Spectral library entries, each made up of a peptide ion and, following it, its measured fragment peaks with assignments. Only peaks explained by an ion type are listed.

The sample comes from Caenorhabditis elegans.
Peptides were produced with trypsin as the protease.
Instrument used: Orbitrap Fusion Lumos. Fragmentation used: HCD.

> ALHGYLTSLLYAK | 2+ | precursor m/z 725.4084
110.072 28 imm. H
129.102 16 y1-H2O
130.087 8 y1-NH3
136.076 29 imm. Y
147.113 25 y1
157.134 6 a2
195.089 19 internal-HG
200.141 9 y2-H2O
201.123 7 y2-NH3
218.151 27 y2
251.152 10 internal-LH
304.179 23 b3-H2O
322.189 45 b3
358.152 6 internal-HGY
379.211 18 b4
381.216 30 y3
471.235 5 internal-LHGY
494.300 15 y4
514.280 7 a5
542.279 17 b5
624.347 7 y11-H2O²⁺
633.352 100 y11²⁺
655.362 10 b6
689.893 6 y12²⁺
694.418 9 y6
795.467 25 y7
825.434 16 b8-H2O
843.437 14 b8
908.550 23 y8
938.512 26 b9-H2O
956.519 17 b9
1069.609 30 b10
1071.615 26 y9
1128.634 85 y10
1232.672 6 b11
1265.693 9 y11
Posterior probability: 0.99

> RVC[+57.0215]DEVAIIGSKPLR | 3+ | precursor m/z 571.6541
157.135 2 internal-AI-CO
175.119 5 y1
185.131 2 internal-AI
216.134 3 internal-SK
258.145 7 internal-IGS
329.207 17 y6²⁺
330.643 4 b5²⁺
368.232 3 y3-NH3
380.178 7 b6²⁺
385.258 21 y3
385.750 21 y7²⁺
415.697 14 b7²⁺
442.290 7 y8²⁺
472.237 6 b8²⁺
477.810 4 y9²⁺
513.354 4 y4
531.235 7 b4
565.653 3 precursor-H2O³⁺
600.386 18 y5
657.407 100 y6
660.280 35 b5
759.348 36 b6
770.486 69 y7
802.392 7 a7
830.385 88 b7
883.573 15 y8
915.477 14 a8
943.465 86 b8
954.612 9 y9
1028.556 5 a9
1056.549 6 b9
1200.619 3 b11
Posterior probability: 0.99

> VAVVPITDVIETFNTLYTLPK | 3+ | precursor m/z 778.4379
120.081 21 imm. F
129.102 8 y1-H2O
136.076 9 imm. Y
143.118 12 a2
147.113 13 y1
171.113 42 b2
171.150 11 internal-VV-CO
183.149 19 internal-PI-CO
197.129 9 internal-VP
199.145 7 internal-VV
211.145 17 internal-PI
226.156 10 y2-H2O
243.134 8 internal-IE
244.167 68 y2
270.183 100 b3
312.193 10 internal-PIT
316.153 10 internal-TDV
341.256 20 a4
357.252 11 y3
369.252 25 b4
427.221 56 internal-PITD
458.301 12 y4
526.291 48 internal-PITDV
621.364 33 y5
639.374 18 internal-PITDVI
734.448 16 y6
795.464 22 b8
835.487 16 y7
894.541 16 b9
932.520 9 y8-NH3
949.539 44 y8
974.529 10 y17-NH3²⁺
1096.603 25 y9
1180.632 11 y10-NH3
1197.651 33 y10
1309.666 13 y11-NH3
1326.701 35 y11
1421.761 9 y12-H2O
1439.779 18 y12
Posterior probability: 0.99

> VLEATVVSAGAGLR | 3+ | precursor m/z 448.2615
175.119 32 y1
185.165 19 a2
213.160 12 b2
271.178 8 y2-NH3
345.226 19 y3
416.262 17 y4
473.284 90 y5
496.278 18 b5-H2O
514.288 9 b5
544.322 36 y6
595.344 20 b6-H2O
631.353 100 y7
730.420 23 y8
Posterior probability: 0.99